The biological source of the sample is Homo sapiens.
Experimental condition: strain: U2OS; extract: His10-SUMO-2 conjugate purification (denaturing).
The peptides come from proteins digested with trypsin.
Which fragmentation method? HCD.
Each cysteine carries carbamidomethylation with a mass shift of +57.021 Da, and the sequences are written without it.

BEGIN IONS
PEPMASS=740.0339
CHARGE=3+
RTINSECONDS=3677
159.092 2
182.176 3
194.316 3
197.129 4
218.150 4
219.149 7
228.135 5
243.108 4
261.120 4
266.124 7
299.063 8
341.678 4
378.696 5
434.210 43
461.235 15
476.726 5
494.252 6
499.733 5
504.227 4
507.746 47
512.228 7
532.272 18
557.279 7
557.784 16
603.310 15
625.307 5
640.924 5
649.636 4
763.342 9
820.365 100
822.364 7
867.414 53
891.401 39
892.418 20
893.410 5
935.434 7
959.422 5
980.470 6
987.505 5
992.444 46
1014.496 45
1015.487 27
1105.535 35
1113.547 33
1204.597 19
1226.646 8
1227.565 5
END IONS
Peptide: HQVM(ox)INQFVLTAGCAADQAK [0.99]
Chemical formula: C94H152N28O30S2 | Calculated monoisotopic mass: 2217.0671 Da | Error: +5.8 ppm | Intensity explained: 76% | Bond coverage: 14 of 19 | Neutral mass: 2217.080 Da
Matched peaks: 218.150 (y(2)), 228.135 (int(QV)), 243.108 (int(NQ)), 266.124 (b(2)), 434.210 (b(7)^2), 461.235 (y(4)), 507.746 (b(8)^2), 512.228 (b(4)), 532.272 (y(5)), 557.279 (b(9)^2), 603.310 (y(6)), 625.307 (b(5)), 763.342 (y(7)), 820.365 (y(8)), 867.414 (b(7)), 891.401 (y(9)), 992.444 (y(10)), 1014.496 (b(8)), 1105.535 (y(11)), 1113.547 (b(9)), 1204.597 (y(12)), 1226.646 (b(10))